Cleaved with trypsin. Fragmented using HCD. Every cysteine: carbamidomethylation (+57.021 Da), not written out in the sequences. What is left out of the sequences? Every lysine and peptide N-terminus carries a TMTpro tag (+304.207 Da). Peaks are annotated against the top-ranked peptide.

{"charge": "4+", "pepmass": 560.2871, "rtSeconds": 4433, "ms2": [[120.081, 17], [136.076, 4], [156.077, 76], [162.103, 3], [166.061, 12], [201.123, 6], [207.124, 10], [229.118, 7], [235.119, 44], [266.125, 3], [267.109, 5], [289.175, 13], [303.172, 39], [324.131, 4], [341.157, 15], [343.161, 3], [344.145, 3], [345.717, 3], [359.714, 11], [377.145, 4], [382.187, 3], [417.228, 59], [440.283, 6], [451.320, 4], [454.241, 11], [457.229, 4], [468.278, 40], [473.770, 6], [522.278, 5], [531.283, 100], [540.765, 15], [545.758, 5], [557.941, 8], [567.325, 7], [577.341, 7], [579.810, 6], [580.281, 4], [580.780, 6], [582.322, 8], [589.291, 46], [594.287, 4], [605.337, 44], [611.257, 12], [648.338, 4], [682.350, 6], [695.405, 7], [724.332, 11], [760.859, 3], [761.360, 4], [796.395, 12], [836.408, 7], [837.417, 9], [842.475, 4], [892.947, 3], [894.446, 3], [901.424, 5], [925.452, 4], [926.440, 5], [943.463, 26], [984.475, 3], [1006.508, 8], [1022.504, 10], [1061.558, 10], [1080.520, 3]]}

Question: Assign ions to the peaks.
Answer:
  120.081 imm. F
  136.076 imm. Y
  156.077 y1
  201.123 int. ID-28
  207.124 int. PH-28
  229.118 int. ID
  235.119 int. PH
  266.125 y2-18
  267.109 y2-17
  303.172 b2^2+
  324.131 y3-17
  341.157 y3
  343.161 int. NDI
  344.145 int. DLD
  359.714 b3^2+
  377.145 int. FND
  382.187 int. PHF
  417.228 b4^2+
  440.283 a1
  454.241 y4
  457.229 int. IDLD
  468.278 b1
  473.770 b5^2+
  522.278 b6-18^2+
  531.283 b6^2+
  540.765 y9^2+
  557.941 b11^3+
  567.325 y5
  577.341 a2
  579.810 b7^2+
  580.281 y10-18^2+
  580.780 y10-17^2+
  589.291 y10^2+
  605.337 b2
  611.257 int. PHFND
  648.338 b8^2+
  682.350 y6
  760.859 y13^2+
  761.360 y13^2+ M+1
  796.395 y7
  836.408 b11^2+
  892.947 b12^2+
  925.452 y8-18
  926.440 y8-17
  943.463 y8
  1061.558 b6
  1080.520 y9

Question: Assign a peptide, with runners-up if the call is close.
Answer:
- YHIDLDPHFNDILGQH (very high)

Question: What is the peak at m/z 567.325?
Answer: Peak m/z 567.325 -> y5: the last 5 residues (ILGQH), charge 1+.

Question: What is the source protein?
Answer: Casein kinase II subunit alpha' (Csnk2a2, O54833), residues 262 to 277 (other genes whose proteins hold it: 1).

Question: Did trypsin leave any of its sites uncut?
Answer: None were missed.

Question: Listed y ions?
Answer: y1, y3, y4, y5, y6, y7, y8, y9, y10 and y13.